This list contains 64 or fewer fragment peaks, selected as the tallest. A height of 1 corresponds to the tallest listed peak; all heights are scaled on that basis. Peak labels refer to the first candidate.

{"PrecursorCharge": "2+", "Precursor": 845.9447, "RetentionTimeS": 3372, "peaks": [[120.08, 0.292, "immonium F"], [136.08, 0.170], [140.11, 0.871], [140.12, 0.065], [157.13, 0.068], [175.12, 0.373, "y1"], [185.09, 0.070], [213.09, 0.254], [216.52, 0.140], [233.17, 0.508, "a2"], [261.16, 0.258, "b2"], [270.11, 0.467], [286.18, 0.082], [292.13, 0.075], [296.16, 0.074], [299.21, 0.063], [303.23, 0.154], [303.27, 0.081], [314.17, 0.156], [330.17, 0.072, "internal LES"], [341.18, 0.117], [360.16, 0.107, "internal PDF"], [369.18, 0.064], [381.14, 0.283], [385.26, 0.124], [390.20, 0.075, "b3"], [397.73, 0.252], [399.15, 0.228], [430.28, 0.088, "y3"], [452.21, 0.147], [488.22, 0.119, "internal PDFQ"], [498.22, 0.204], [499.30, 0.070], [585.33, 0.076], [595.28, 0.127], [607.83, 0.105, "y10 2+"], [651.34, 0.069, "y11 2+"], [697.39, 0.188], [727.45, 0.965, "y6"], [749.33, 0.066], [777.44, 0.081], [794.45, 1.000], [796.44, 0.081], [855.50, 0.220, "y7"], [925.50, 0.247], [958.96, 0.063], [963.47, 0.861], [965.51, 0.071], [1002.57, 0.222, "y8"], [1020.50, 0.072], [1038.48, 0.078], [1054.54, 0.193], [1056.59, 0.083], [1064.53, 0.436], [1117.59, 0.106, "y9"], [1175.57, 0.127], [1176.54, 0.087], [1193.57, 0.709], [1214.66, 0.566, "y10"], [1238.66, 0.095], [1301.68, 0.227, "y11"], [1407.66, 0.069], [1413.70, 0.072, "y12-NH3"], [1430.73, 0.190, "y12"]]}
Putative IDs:
  FLESPDFQPSIAK[Propionyl]R	90%
Elemental formula: C78H119N19O23
Precursor error: +1.3 ppm
Matched intensity: 34%
Bonds covered: 9 of 13
Organism: Homo sapiens

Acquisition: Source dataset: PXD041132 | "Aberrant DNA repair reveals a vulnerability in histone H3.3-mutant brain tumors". Biological source: Homo sapiens. Conditions of this sample: strain: U2OS; material: cells (histone gel bands from total extract). Proteolysis: trypsin. Instrument: Q Exactive HF (fragmentation by HCD).